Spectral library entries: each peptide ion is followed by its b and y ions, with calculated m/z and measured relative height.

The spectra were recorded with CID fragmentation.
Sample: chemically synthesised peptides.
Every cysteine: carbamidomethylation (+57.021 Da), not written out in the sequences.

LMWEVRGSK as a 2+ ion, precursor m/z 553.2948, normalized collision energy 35
	234.145 (0.010) y2
	245.132 (0.080) b2
	291.166 (0.040) y3
	408.215 (0.450) b6 2+
	431.211 (1.000) b3
	447.267 (0.090) y4
	480.242 (0.070) b8 2+
	496.753 (0.490) y8 2+
	546.336 (0.230) y5
	560.254 (0.020) b4
	659.322 (0.020) b5
	675.378 (0.290) y6
	815.423 (0.080) b6
	861.458 (0.910) y7
	872.445 (0.020) b7
	959.477 (0.200) b8
	992.498 (0.040) y8

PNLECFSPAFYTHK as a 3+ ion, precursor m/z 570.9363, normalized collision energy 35
	212.103 (0.110) b2
	274.645 (0.050) y4 2+
	284.172 (0.050) y2
	325.187 (0.120) b3
	348.179 (0.090) y5 2+
	383.698 (0.120) y6 2+
	385.219 (0.090) y3
	432.224 (0.970) y7 2+
	454.230 (0.140) b4
	475.740 (0.230) y8 2+
	548.283 (0.350) y4
	549.274 (0.520) y9 2+
	614.260 (0.270) b5
	629.290 (0.260) y10 2+
	693.811 (0.220) y11 2+
	695.351 (0.320) y5
	750.353 (1.000) y12 2+
	761.329 (0.260) b6
	766.388 (0.200) y6
	782.848 (0.160) b13 2+
	807.375 (0.230) y13 2+
	848.361 (0.260) b7
	863.441 (0.860) y7
	950.473 (0.110) y8
	1016.451 (0.070) b9
	1097.542 (0.020) y9
	1163.519 (0.010) b10

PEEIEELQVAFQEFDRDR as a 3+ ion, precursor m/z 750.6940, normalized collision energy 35
	223.627 (0.010) y3 2+
	227.103 (0.040) b2
	354.675 (0.010) y5 2+
	356.145 (0.100) b3
	446.247 (0.020) y3
	469.229 (0.050) b4
	556.760 (0.010) y8 2+
	592.278 (0.040) y9 2+
	598.272 (0.030) b5
	641.812 (0.050) y10 2+
	705.842 (0.120) y11 2+
	708.342 (0.030) y5
	727.314 (0.030) b6
	762.384 (0.120) y12 2+
	826.905 (0.230) y13 2+
	840.399 (0.020) b7
	891.426 (0.620) y14 2+
	947.968 (0.480) y15 2+
	968.457 (0.020) b8
	1012.490 (1.000) y16 2+
	1038.481 (0.060) b17 2+
	1067.526 (0.010) b9
	1077.011 (0.320) y17 2+

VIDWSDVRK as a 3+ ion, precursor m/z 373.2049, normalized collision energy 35
	201.645 (0.030) y3 2+
	213.160 (0.080) b2
	395.714 (0.070) y6 2+
	453.227 (1.000) y7 2+
	509.769 (0.210) y8 2+
	604.341 (0.010) y5

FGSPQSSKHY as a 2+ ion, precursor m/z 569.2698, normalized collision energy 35
	182.081 (0.030) y1
	205.097 (0.080) b2
	292.129 (0.150) b3
	319.140 (0.250) y2
	375.182 (0.010) y6 2+
	389.182 (0.010) b4
	423.709 (1.000) y7 2+
	447.235 (0.030) y3
	467.225 (0.470) y8 2+
	478.733 (0.340) b9 2+
	495.736 (0.160) y9 2+
	517.241 (0.050) b5
	534.267 (0.060) y4
	604.273 (0.020) b6
	621.299 (0.190) y5
	691.305 (0.020) b7
	749.358 (0.040) y6
	819.400 (0.120) b8
	846.410 (0.410) y7
	933.442 (0.030) y8
	990.464 (0.020) y9

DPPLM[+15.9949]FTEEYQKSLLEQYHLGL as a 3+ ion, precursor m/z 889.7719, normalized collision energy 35
	302.207 (0.020) y3
	310.140 (0.020) b3
	423.224 (0.040) b4
	439.266 (0.040) y4
	570.259 (0.050) b5
	586.819 (0.020) y10 2+
	602.330 (0.070) y5
	650.867 (0.040) y11 2+
	714.896 (0.030) y12 2+
	717.328 (0.050) b6
	730.388 (0.090) y6
	748.342 (0.020) b12 2+
	791.858 (0.080) b13 2+
	796.428 (0.080) y13 2+
	818.375 (0.030) b7
	848.400 (0.130) b14 2+
	859.431 (0.190) y7
	860.949 (0.090) y14 2+
	904.942 (0.070) b15 2+
	925.470 (0.060) y15 2+
	947.418 (0.040) b8
	969.464 (0.060) b16 2+
	972.515 (0.290) y8
	975.994 (0.140) y16 2+
	1033.493 (0.060) b17 2+
	1049.528 (0.220) y17 2+
	1076.460 (0.070) b9
	1085.599 (0.040) y9
	1115.025 (0.050) b18 2+
	1123.046 (0.110) y18 2+
	1172.631 (0.090) y10
	1179.588 (0.130) y19 2+
	1183.554 (0.070) b19 2+
	1228.114 (1.000) y20 2+
	1239.524 (0.040) b10
	1268.607 (0.020) b21 2+
	1300.726 (0.010) y11
	1367.582 (0.050) b11